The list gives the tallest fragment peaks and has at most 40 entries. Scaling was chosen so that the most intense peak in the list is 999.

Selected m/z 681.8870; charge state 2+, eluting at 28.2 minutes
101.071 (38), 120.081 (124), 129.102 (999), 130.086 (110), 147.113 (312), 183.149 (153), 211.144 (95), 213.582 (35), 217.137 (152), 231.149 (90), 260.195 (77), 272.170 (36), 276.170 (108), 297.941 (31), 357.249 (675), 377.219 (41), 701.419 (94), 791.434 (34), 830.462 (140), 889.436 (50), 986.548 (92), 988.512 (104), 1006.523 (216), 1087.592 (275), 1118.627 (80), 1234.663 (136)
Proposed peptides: {"KFTGVEGSTVPIK": "tentative", "KFTGVEGSTVPLK": "tentative"}
These differ only by I and L, which have the same mass.
Neutral mass: 1361.759 Da
Fragment matches (top candidate): Imm-F at 120.081, y1-H2O at 129.102, y1-NH3 at 130.086, y1 at 147.113, int(PI-CO) at 183.149, int(PI) at 211.144, y2 at 260.195, b2 at 276.170, y3 at 357.249, b3 at 377.219, y7 at 701.419, y8 at 830.462, b9-H2O at 889.436, y10 at 986.548, b10-H2O at 988.512, b10 at 1006.523, y11 at 1087.592, y12 at 1234.663

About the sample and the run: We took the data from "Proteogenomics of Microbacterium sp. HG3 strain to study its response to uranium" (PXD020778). The sample under study is from Microbacterium sp. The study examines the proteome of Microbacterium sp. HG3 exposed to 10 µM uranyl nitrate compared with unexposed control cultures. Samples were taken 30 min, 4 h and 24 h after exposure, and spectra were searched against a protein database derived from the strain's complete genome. Proteins were separated by SDS-PAGE, gel bands were excised and digested with trypsin, and peptides were analysed by nanoLC-MS/MS with a 180-min gradient on a Q Exactive HF. Conditions of this sample: strain: HG3. The peptides come from proteins digested with trypsin. Acquired on Q Exactive HF.